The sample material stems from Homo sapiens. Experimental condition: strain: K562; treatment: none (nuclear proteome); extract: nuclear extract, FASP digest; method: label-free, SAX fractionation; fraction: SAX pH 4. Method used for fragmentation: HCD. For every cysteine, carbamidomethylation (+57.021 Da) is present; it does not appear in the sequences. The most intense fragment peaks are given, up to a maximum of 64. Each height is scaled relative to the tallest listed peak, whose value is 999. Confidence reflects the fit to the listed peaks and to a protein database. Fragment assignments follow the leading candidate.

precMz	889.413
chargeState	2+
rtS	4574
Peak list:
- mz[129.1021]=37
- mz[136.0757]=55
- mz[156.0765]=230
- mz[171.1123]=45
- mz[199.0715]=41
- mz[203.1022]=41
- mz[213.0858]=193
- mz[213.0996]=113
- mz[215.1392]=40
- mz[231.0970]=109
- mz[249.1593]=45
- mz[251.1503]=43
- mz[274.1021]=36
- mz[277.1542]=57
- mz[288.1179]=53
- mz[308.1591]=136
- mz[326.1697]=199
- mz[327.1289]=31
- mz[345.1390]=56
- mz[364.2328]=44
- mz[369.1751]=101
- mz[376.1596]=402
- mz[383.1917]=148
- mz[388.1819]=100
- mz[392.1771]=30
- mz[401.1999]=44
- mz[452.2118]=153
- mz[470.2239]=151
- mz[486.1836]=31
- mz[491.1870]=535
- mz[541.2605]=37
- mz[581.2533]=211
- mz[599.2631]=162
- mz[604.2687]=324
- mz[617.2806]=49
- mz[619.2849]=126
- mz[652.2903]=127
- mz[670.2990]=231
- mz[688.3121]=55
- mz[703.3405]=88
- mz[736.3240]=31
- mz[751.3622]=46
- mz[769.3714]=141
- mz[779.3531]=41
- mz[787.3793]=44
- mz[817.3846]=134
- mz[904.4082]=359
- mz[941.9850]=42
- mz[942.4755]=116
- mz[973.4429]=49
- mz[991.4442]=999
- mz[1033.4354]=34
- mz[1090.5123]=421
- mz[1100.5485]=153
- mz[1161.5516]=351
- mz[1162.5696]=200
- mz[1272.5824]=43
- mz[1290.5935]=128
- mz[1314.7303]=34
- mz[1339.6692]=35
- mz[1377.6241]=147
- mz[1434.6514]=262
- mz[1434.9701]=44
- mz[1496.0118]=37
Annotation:
  156.0765 y1+ +H
  213.0996 y2+ +G
  376.1596 y3+ +Y
  491.1870 y4+ +D
  604.2687 y5+ +I
  703.3405 y6+ +V
  817.3846 y7+ +N
  904.4082 y8+ +S
  991.4442 y9+ +S
  1090.5123 y10+ +V
  1161.5516 y11+ +A
  1290.5935 y12+ +E
  1377.6241 y13+ +S
  1434.6514 y14+ +G
  231.0970 b2+ +ET
  401.1999 b4+ +LG
  617.2806 b6+ +SE
  688.3121 b7+ +A
  787.3793 b8+ +V
  973.4429 y9-H2O+
  1272.5824 y12-H2O+
  213.0858 b2-H2O+
  326.1697 b3-H2O+
  383.1917 b4-H2O+
  470.2239 b5-H2O+
  599.2631 b6-H2O+
  670.2990 b7-H2O+
  769.3714 b8-H2O+
  203.1022 a2+
  171.1123 internal LG
  215.1392 internal TL
  274.1021 internal GSE
  288.1179 internal SEA
  345.1390 internal GSEA
  388.1819 internal VSSN
  136.0757 Y immonium
Match: ETLGSEAVSSNVIDYGH [99%]
Modified residues: none | Formula: C75H116N20O30 | Intensity explained: 76% | Bonds covered: 15 of 16 | Taxon: Homo sapiens | Residues the ladder does not order: E1-T2